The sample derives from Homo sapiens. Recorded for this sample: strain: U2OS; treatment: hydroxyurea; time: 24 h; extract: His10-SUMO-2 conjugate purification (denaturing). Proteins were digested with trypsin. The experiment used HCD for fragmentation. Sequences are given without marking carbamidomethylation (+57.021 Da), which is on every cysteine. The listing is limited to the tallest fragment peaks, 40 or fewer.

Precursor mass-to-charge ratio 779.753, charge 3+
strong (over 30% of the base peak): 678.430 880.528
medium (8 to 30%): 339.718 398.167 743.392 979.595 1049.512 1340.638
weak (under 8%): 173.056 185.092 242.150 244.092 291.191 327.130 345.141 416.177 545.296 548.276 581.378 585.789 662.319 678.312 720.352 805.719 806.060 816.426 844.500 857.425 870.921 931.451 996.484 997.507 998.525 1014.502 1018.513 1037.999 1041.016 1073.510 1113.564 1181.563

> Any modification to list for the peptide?
Yes. Modification entry: carbamylation on the N-terminus.

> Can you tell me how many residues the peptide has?
Number of residues: 23.

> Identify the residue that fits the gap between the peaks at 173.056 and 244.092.
Peak-to-peak difference 71.036; matches alanine (A), residue mass 71.037.

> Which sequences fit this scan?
{"[Carbamyl]-EATAQKPTGSVGSTVTTPPPLVR": 0.99}

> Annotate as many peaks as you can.
173.056 = b1, 244.092 = b2, 291.191 = y5^2, 327.130 = b3-H2O, 339.718 = y6^2, 345.141 = b3, 398.167 = b4-H2O, 416.177 = b4, 548.276 = b11-H2O^2, 581.378 = y5, 585.789 = b12^2, 678.430 = y6, 720.352 = b15-H2O^2, 880.528 = y8, 979.595 = y9, 996.484 = b10-H2O, 1014.502 = b10, 1113.564 = b11, 1340.638 = b14-H2O

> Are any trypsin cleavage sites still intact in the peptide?
None were missed.